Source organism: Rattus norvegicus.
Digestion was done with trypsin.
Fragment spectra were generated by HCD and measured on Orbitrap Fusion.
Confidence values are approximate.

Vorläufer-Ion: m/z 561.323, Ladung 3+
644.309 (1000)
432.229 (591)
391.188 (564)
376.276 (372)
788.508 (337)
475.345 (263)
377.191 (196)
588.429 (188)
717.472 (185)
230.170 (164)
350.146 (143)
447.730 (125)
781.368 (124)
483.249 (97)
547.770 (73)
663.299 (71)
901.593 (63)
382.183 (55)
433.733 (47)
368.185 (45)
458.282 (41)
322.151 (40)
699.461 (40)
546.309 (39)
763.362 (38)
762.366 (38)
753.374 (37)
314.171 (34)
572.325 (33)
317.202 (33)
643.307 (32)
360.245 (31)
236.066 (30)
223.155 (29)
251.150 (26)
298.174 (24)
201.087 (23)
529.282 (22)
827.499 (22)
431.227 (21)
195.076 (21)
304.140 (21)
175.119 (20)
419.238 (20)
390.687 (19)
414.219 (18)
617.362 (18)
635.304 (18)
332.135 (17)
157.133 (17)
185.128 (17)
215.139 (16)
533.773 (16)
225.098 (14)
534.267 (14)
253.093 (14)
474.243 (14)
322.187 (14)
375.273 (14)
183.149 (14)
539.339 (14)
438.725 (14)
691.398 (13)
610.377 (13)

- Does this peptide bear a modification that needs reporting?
  Yes, it bears a TMT 6/10/11-plex tag on the N-terminus and a TMT 6/10/11-plex tag on K11.

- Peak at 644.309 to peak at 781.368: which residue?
  Taking the difference yields 137.059, in agreement with histidine (H), residue mass 137.059.

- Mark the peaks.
  376.28 [y1 +K(tmt)], 475.35 [y2 +V], 588.43 [y3 +L], 717.47 [y4 +E], 788.51 [y5 +A], 901.59 [y6 +L], 317.20 [b1 +(tmt)-S], 432.23 [b2 +D], 529.28 [b3 +P], 644.31 [b4 +D], 781.37 [b5 +H], 391.19 [b5²⁺], 447.73 [b6²⁺ +L], 483.25 [b7²⁺ +A], 547.77 [b8²⁺ +E], 699.46 [y4-H2O], 617.36 [y9-NH3²⁺], 414.22 [b2-H2O], 763.36 [b5-H2O], 382.18 [b5-H2O²⁺], 438.73 [b6-H2O²⁺], 474.24 [b7-H2O²⁺], 753.37 [a5], 157.13 [LA-CO internal], 185.13 [LA internal], 201.09 [AE internal], 223.16 [HL-CO internal], 225.10 [DH-CO internal], 251.15 [HL internal], 253.09 [DH internal], 314.17 [LAE internal], 322.19 [HLA internal], 350.15 [PDH internal], 534.27 [PDHLA internal], 230.17 [tag ion]

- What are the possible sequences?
  (tmt)-SDPDHLAELVK(tmt)
ID confidence: 99%

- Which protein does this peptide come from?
  Unconventional myosin-VI (Myo6, A0A8I6ACM8), residues 772 to 782 (other genes whose proteins hold it: 1).

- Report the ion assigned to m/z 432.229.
  Peak at m/z 432.229, assigned b2: the first 2 residues (SD), charge 1+.

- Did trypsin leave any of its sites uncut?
  Zero.